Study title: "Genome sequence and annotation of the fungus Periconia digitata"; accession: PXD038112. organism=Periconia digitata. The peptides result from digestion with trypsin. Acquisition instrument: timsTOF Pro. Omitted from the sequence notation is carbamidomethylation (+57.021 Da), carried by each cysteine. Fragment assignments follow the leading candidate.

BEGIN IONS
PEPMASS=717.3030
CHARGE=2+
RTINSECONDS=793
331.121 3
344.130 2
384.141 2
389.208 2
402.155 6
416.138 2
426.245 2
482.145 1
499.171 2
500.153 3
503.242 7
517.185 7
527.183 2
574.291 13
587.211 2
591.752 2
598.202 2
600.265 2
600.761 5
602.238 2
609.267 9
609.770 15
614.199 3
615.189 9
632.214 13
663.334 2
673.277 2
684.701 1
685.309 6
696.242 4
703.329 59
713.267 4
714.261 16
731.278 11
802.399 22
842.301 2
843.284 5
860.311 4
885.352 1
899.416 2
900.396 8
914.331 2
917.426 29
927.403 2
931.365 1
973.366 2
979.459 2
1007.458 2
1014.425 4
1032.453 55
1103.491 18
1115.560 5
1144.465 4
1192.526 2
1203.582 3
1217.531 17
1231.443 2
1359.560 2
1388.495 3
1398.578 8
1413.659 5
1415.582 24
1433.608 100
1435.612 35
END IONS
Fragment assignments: b3 331.121, y3 389.208, b4 402.155, NADD internal 416.138, b5-H2O 499.171, b5-NH3 500.153, b5 517.185, y5 574.291, y11-H2O^2 600.265, y11-NH3^2 600.761, y11^2 609.267, b6-H2O 614.199, b6-NH3 615.189, b6 632.214, y6 703.329, b7-H2O 713.267, b7-NH3 714.261, b7 731.278, y7 802.399, b8-H2O 842.301, b8-NH3 843.284, b8 860.311, y8-H2O 899.416, y8-NH3 900.396, b9-NH3 914.331, y8 917.426, b9 931.365, y9 1032.453, y10 1103.491, b11 1144.465, y11 1217.531, p 1433.608
Candidate: SENADDVEANVDR (99%)
PTMs: none
Elemental formula: C55H88N18O27
Precursor mass error: -10.6 ppm
Explained intensity: 74%
From protein: Adenylate kinase isoenzyme 6 homolog (PDIGIT_LOCUS6379, A0A9W4UEB9)
Location: 150-162
Taxon: Periconia digitata